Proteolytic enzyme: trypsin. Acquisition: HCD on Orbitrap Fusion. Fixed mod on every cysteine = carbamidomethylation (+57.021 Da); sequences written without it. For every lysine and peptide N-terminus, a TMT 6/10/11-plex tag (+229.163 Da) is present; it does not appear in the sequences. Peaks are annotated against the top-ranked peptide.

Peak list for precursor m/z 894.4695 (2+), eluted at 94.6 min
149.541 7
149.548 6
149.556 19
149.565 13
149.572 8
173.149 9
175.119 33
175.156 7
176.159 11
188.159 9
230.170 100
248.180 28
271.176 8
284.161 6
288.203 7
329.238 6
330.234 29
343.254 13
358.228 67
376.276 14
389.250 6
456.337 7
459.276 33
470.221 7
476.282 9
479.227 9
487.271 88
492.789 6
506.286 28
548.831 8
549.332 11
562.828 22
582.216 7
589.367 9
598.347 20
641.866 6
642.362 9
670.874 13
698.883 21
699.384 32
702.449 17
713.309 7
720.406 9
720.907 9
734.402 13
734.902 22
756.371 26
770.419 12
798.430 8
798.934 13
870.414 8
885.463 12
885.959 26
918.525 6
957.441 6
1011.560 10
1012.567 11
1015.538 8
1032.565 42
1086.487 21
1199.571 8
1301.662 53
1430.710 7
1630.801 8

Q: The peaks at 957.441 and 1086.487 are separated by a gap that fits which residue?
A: The spacing of 129.046 matches glutamate (E), whose residue mass is 129.043.

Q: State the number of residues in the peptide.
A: Residue count: 14.

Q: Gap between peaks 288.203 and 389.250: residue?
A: A residue mass of 101.048, that of threonine (T), matches the observed gap of 101.047.

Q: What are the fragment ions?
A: tag ion (230.170), b2 (487.271), b1 (358.228), y12 (1301.662), y9 (1032.565), a2 (459.276), y1 (175.119), a1 (330.234), b5 (756.371), p-NH3 2+ (885.959), b8 (1086.487), y6 (702.449), p-H2O 2+ (885.463), y4 (476.282), y5 (589.367), b9 (1199.571), b6 (870.414), y2-NH3 (271.176), y9-NH3 (1015.538), y2 (288.203), y13 (1430.710), b7 (957.441), y3 (389.250), y8 (918.525)

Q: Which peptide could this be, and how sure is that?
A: QEPGDNSEILSTLR 0.99

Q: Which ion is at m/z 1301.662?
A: The signal at m/z 1301.662 corresponds to y12, namely the last 12 residues (PGDNSEILSTLR), charge 1+.

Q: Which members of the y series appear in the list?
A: y1, y2, y3, y4, y5, y6, y8, y9, y12 and y13.

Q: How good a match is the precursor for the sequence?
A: Computed m/z 894.4705, giving -1.1 ppm error.